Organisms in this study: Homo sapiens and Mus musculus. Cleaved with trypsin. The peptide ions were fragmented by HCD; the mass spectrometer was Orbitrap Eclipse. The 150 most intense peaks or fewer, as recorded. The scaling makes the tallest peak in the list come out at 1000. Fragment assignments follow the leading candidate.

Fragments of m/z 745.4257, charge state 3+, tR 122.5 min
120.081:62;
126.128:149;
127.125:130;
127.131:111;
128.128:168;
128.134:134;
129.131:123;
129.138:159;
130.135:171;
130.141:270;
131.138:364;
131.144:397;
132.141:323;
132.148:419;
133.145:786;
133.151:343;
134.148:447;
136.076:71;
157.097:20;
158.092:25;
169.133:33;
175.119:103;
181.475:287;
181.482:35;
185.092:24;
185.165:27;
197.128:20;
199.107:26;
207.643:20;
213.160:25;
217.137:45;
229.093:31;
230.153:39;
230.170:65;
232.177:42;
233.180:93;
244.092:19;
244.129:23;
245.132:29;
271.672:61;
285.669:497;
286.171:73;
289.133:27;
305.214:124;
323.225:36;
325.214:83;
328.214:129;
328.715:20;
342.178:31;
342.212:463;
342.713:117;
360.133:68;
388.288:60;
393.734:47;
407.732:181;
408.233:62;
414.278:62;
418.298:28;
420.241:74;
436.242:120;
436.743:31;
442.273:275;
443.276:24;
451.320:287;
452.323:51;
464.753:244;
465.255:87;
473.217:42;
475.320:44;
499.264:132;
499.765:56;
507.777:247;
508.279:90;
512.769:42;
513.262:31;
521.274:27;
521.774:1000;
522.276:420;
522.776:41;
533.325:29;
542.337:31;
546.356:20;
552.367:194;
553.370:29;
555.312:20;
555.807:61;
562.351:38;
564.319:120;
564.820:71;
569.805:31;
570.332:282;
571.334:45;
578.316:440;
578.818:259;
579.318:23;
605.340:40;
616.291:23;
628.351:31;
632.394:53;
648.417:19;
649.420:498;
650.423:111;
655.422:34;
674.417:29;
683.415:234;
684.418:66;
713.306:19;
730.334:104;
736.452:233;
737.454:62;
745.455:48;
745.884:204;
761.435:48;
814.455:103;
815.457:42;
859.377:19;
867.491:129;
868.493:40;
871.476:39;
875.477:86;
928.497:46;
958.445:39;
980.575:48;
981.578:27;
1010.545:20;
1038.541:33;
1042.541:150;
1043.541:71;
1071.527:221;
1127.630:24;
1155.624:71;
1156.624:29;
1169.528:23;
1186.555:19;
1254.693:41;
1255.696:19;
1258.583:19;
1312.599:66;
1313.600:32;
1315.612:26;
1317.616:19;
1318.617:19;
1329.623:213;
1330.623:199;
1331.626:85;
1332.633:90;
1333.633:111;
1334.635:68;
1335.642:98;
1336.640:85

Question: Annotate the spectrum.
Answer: {"451.320": "y1", "552.367": "y2", "649.420": "y3", "325.214": "y3^2", "736.452": "y4", "867.491": "y5", "980.575": "y6", "442.273": "b1", "570.332": "b2", "285.669": "b2^2", "683.415": "b3", "342.212": "b3^2", "814.455": "b4", "407.732": "b4^2", "871.476": "b5", "436.242": "b5^2", "928.497": "b6", "464.753": "b6^2", "1042.541": "b7", "521.774": "b7^2", "1155.624": "b8", "578.316": "b8^2", "1254.693": "b9", "632.394": "y3-NH3", "512.769": "b7-H2O^2", "513.262": "b7-NH3^2", "569.805": "b8-NH3^2", "414.278": "a1", "542.337": "a2", "655.422": "a3", "1127.630": "a8", "157.097": "internal SP-CO", "185.092": "internal SP", "185.165": "internal LV-CO", "199.107": "internal PT", "213.160": "internal LV", "217.137": "internal LM-CO", "229.093": "internal GGN", "245.132": "internal LM", "342.178": "internal GGNL", "360.133": "internal MGGN", "305.214": "tag ion", "126.128": "reporter ion", "127.125": "reporter ion", "127.131": "reporter ion", "128.128": "reporter ion", "128.134": "reporter ion", "129.131": "reporter ion", "129.138": "reporter ion", "130.135": "reporter ion", "130.141": "reporter ion", "131.138": "reporter ion", "131.144": "reporter ion", "132.141": "reporter ion", "132.148": "reporter ion", "133.145": "reporter ion", "133.151": "reporter ion", "134.148": "reporter ion", "286.171": "b2^2+i", "342.713": "b3^2+i", "408.233": "b4^2+i", "436.743": "b5^2+i", "443.276": "b1+i", "452.323": "y1+i", "465.255": "b6^2+i", "522.276": "b7^2+i", "522.776": "b7^2+2i", "553.370": "y2+i", "571.334": "b2+i", "578.818": "b8^2+i", "579.318": "b8^2+2i", "650.423": "y3+i", "684.418": "b3+i", "737.454": "y4+i", "815.457": "b4+i", "868.493": "y5+i", "981.578": "y6+i", "1043.541": "b7+i", "1156.624": "b8+i", "1255.696": "b9+i"}

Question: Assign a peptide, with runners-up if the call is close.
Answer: (+304.21)-HQLMGGNLVIMSPTK(+304.21)
Estimated probability: 0.99
Other contenders: none close

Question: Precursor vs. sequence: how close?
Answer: Calculated m/z 745.4263 implies an error of -0.9 ppm.